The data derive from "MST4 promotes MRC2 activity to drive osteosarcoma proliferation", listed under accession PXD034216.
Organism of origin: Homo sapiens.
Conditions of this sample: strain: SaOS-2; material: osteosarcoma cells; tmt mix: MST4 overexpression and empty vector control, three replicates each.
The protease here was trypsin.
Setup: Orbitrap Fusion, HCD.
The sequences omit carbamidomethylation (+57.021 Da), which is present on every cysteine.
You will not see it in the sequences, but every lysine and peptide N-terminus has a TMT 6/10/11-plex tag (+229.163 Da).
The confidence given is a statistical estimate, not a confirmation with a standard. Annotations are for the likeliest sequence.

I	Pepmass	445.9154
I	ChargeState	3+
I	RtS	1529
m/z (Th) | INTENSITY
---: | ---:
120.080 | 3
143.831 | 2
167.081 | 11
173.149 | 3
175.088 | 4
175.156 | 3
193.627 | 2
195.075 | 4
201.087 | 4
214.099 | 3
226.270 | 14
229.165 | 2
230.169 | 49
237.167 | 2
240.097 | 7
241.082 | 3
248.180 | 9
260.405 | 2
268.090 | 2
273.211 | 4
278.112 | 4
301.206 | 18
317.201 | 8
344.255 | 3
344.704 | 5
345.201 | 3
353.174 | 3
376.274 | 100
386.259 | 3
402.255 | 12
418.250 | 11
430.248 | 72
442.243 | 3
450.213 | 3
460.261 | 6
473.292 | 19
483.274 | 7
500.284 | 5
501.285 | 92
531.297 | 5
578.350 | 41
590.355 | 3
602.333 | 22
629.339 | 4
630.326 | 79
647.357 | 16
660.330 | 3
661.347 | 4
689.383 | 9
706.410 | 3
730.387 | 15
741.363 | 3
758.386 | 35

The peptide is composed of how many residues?
The peptide is 8 residues long.

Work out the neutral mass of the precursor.
1334.724 Da, i.e. (m/z − 1.00728) × 3.

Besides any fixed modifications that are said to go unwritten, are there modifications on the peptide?
No reportable modification.

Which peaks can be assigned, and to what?
y(1) 376.274, b(3) 501.285, b(4) 630.326, b(2) 430.248, whole tag 230.169, y(3) 578.350, b(5) 758.386, a(4) 602.333, a(3) 473.292, b(1) 301.206, a(5) 730.387, a(2) 402.255, y(4)-17 689.383, b(3)-18 483.274, a(1) 273.211, internal EA 201.087, b(5)-17 741.363, y(4) 706.410

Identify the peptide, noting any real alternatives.
#1 AEAEQMAK	0.99

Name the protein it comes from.
Flotillin-1 (FLOT1, O75955), residues 333 to 340.

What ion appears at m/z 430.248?
The peak at m/z 430.248 belongs to b(2), i.e. the first 2 residues (AE), charge 1+.

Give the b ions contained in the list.
b1, b2, b3, b4 and b5.

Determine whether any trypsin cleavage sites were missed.
No missed sites.